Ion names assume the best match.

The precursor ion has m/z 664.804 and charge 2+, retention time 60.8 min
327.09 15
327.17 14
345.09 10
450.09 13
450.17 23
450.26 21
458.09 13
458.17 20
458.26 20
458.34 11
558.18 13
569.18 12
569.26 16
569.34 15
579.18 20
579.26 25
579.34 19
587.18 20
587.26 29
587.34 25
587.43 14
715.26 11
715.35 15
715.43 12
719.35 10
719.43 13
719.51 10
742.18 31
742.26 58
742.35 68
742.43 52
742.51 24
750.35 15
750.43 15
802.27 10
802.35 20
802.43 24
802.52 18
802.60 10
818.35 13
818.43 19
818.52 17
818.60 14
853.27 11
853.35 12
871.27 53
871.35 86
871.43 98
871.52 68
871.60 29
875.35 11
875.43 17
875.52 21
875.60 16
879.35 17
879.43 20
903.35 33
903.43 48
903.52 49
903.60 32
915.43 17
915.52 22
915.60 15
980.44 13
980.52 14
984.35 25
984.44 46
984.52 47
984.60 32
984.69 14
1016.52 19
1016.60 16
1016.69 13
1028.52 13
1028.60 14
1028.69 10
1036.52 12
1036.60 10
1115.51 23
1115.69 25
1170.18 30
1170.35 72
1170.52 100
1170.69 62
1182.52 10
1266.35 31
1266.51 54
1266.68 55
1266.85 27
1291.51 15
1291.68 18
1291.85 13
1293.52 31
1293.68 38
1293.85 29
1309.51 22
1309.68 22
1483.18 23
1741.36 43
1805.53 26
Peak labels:
m/z 327.09: b_3-18
m/z 345.09: b_3
m/z 450.17: y_4
m/z 458.17: b_4
m/z 569.26: b_5-18
m/z 579.26: y_5
m/z 587.26: b_5
m/z 742.35: y_6
m/z 750.43: b_6
m/z 853.35: y_7-18
m/z 871.43: y_7
m/z 879.43: b_7
m/z 980.52: b_8
m/z 984.52: y_8
m/z 1170.52: y_9
m/z 1182.52: b_10
Putative IDs: {"GTWLEYETDSK": "fairly high, 90%"}
Calculated mass: 1327.5932 Da | Intensity explained: 20% | Cleavages seen: 8 of 10 | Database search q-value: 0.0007 | From protein: DNA-directed RNA polymerase subunit beta (rpoB, Q6MRX6) | Precursor neutral mass: 1327.593 Da

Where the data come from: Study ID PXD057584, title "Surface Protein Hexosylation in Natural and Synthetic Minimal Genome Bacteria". The study's record names Mycoplasmoides genitalium G37 and Mycoplasma mycoides subsp. capri str. GM12. Stationary-phase cells grown in SP4 with maltose, PBS-washed, osmotically lysed, membranes pelleted at 36,000 x g; Rapigest, reduction/alkylation, trypsin/Lys-C digest, C18 cleanup; nanoLC C18 on Orbitrap Velos Pro, top-18 CID DDA. Sample details: strain: JCVI-Syn3A; material: membrane-enriched cell fraction; genotype: synthetic minimal genome; medium: SP4 medium with 3 mg/mL maltose; time: stationary phase; extract: trypsin/Lys-C digest, C18 cleanup. Enzymatic digestion was performed using trypsin. The instrument was LTQ Orbitrap Velos Pro. Low-resolution MS/MS; allow 0.5 m/z on fragment masses.